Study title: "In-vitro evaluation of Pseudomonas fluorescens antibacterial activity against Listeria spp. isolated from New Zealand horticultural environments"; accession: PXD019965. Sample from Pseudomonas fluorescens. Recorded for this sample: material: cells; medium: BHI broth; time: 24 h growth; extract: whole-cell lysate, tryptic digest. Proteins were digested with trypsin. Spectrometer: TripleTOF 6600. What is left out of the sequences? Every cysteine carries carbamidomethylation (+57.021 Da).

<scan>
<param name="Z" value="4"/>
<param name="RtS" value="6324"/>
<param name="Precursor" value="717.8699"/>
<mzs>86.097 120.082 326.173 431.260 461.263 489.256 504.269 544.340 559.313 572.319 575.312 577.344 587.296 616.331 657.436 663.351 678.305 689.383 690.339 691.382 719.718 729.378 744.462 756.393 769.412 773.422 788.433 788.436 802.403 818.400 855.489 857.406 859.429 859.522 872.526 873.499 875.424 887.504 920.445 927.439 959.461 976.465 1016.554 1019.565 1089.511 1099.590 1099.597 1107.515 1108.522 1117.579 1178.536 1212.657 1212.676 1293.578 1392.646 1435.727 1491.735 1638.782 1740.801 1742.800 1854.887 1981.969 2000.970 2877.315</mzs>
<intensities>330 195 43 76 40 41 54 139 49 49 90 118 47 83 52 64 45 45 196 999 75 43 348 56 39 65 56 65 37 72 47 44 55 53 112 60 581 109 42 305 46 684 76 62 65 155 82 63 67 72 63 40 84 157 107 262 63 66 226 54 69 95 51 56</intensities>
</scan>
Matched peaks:
- y5, 504.269
- y6, 575.312
- y7, 690.339
- y8, 818.400
- y9, 875.424
- y10, 976.465
- y11, 1107.515
- y12, 1178.536
- y13, 1293.578
- y14, 1392.646
- y15, 1491.735
- y16, 1638.782
- y19, 1981.969
- b6, 577.344
- b7, 691.382
- b8, 788.436
- b9, 887.504
- b10, 1016.554
- b11, 1117.579
- b11(2+), 559.313
- b13(2+), 689.383
- y9-H2O, 857.406
- y10-NH3, 959.461
- y11-H2O, 1089.511
- b11-H2O, 1099.590
- b12-H2O, 1212.676
- internal PVE, 326.173
- imm L/I, 86.097
- imm F, 120.082
- y11 13C, 1108.522
Peptide candidates:
1. ALHAAINPVETLFVVDAMTGQDAANTAK, probability 99%
Modified residues: none | Error: +0.6 ppm | Matched intensity: 62% | Bond coverage: 18 of 27 | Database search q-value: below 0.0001 | Organism: Pseudomonas fluorescens | Neutral mass: 2867.450 Da | Residues the ladder does not order: A1-I6, A24-K28